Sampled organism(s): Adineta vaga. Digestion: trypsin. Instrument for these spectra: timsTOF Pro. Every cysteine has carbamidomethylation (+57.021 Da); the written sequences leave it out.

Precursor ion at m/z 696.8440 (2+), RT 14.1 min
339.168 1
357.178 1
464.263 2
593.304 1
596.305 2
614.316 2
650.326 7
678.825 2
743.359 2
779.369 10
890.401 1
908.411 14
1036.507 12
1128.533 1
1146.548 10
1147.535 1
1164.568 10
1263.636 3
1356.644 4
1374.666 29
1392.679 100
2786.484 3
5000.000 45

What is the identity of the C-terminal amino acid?
Arginine, symbol R.

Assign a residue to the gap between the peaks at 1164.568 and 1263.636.
Observed difference: 99.068. Matching residue: valine (V). Residue mass: 99.068.

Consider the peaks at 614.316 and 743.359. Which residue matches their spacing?
With a residue mass of 129.043, glutamate (E) matches the gap of 129.043.

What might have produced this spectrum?
EVQKEEGEAFAR
Estimated confidence: 0.99

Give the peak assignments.
464.263 (y4); 593.304 (y5); 650.326 (y6); 779.369 (y7); 908.411 (y8); 1036.507 (y9); 1164.568 (y10); 1263.636 (y11); 357.178 (b3); 614.316 (b5); 743.359 (b6); 1147.535 (b10); 890.401 (y8-H2O); 1146.548 (y10-H2O); 339.168 (b3-H2O); 596.305 (b5-H2O); 1392.679 (parent)

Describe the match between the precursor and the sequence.
Calculation gives m/z 696.8413, hence an error of +3.8 ppm.

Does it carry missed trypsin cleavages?
1, located after K4.

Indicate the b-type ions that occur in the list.
b3, b5, b6 and b10.

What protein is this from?
Tetratricopeptide repeat protein 5 OB fold domain-containing protein (EDS130_LOCUS37507, A0A815MJ79, Adineta ricciae), residues 128 to 139 (shared; other genes: 7).